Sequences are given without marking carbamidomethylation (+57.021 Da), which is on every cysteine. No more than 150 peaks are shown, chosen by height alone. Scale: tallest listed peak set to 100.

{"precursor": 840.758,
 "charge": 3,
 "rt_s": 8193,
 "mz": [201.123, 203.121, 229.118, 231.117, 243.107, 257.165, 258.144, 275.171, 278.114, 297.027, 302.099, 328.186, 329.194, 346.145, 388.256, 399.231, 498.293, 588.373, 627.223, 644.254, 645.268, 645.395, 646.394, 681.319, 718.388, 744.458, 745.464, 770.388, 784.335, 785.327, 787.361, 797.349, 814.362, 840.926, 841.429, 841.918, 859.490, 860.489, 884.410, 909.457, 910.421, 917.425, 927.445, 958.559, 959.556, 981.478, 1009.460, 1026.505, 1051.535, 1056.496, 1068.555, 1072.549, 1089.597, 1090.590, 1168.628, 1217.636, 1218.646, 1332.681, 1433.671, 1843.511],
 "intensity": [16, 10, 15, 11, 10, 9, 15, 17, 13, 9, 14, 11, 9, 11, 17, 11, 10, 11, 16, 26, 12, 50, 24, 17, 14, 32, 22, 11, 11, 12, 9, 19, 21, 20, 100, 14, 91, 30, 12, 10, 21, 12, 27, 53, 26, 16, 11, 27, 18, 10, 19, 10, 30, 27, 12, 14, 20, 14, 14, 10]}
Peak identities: y2 = 275.17 | y3 = 388.26 | y5 = 588.37 | y6 = 645.40 | y7 = 744.46 | y8 = 859.49 | y9 = 958.56 | y10 = 1089.60 | b3 = 302.10 | b6 = 644.25 | b8 = 814.36 | b9 = 927.45 | b10 = 1026.51 | y2-NH3 = 258.14 | b6-NH3 = 627.22 | b9-NH3 = 910.42 | internal-SL = 201.12 | internal-MV-CO = 203.12 | internal-MV = 231.12 | internal-NGA = 243.11 | internal-YN = 278.11 | internal-MVD = 346.15 | y6 isotope = 646.39 | y7 isotope = 745.46 | y8 isotope = 860.49 | y9 isotope = 959.56
Best candidate: DGEENVGLIVYNGAMVDVGSLLQK
Estimated confidence: 0.99
Formula: C109H178N28O38S
Cleavages seen: 13 of 23
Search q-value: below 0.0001
Measured neutral mass: 2519.252 Da
Residues whose order the peaks leave open: D1-E3, E4-V6, G7-L8, Y11-A14, S20-L21, Q23-K24

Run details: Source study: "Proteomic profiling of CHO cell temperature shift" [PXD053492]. The sample derives from Cricetulus griseus. Proteins were cut into peptides with trypsin. Setup: Orbitrap Eclipse, HCD.